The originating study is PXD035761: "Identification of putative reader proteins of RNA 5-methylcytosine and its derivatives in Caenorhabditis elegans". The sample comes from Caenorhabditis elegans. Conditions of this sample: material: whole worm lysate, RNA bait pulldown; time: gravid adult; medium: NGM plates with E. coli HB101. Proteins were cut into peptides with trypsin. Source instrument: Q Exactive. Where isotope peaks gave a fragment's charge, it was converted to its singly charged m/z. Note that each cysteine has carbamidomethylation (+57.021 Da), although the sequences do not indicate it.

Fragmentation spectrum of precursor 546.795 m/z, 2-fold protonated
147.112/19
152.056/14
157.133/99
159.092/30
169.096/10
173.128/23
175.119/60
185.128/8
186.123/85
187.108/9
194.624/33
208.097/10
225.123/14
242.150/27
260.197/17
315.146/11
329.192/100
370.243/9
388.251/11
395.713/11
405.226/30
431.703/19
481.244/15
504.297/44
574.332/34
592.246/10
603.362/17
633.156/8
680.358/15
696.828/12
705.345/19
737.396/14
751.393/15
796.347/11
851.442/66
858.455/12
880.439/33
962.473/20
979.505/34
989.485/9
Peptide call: IQNYWQLK [0.99]
Explained intensity: 30%
Protein's organism: Caenorhabditis elegans
Measured neutral mass: 1091.575 Da
Order not fixed by the main ion series: none
Peak identities:
ion	m/z
y1+	147.112
y2+	260.197
y3+	388.251
y4+	574.332
y5+	737.396
y6+	851.442
y7+	979.505
b2+	242.150
b5+	705.345
y3-H2O+	370.243
y7-NH3+	962.473
b2-NH3+	225.123
imm W	159.092